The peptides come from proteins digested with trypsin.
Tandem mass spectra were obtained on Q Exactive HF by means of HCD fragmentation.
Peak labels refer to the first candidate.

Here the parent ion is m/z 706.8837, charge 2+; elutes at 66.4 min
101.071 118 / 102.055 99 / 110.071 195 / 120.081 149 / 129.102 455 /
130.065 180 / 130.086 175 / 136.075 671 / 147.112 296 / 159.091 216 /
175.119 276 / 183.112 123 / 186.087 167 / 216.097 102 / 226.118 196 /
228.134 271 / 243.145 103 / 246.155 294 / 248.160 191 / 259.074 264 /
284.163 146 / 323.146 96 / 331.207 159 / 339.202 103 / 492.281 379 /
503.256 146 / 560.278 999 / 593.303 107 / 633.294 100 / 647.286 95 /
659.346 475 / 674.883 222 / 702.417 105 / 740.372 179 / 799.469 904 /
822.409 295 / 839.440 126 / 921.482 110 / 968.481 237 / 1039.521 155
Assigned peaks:
y1 +K	147.112
y2 +T	248.160
y4 +PF	492.281
y6 +PL	702.417
y7 +P	799.469
b2 +[-17.0265]-QM[+15.9949]	259.074
b8	921.482
y1-H2O	129.102
y1-NH3	130.086
parent-CH4SO++	674.883
imm(Q)	101.071
imm(F)	120.081
Matches:
  [-17.0265]-QM[+15.9949]LNKPPLPFTK 0.99
Modifications: cyclisation to pyroglutamate on the N-terminus and oxidation on M2 | Formula: C66H105N15O17S | Monoisotopic mass: 1411.7534 Da | Precursor error: -0.4 ppm | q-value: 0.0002 | Stretches of unproven order: Q1-M2, L3-K5, P7-L8, P9-F10